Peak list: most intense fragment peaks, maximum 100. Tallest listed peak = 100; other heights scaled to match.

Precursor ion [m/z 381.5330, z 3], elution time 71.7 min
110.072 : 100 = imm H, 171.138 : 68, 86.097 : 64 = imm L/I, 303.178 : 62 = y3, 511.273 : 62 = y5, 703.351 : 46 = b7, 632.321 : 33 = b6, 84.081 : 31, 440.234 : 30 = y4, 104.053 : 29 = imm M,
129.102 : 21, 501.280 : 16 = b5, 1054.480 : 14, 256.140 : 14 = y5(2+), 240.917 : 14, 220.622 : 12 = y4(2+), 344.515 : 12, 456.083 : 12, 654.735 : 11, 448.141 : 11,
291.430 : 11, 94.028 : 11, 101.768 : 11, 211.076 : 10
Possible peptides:
  RGSISMAHAGR	low
  RGSLSMAHAGR	low
The sequence fits with Ile and with Leu.

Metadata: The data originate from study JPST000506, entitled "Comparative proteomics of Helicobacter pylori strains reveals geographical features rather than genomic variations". The sample was digested using trypsin.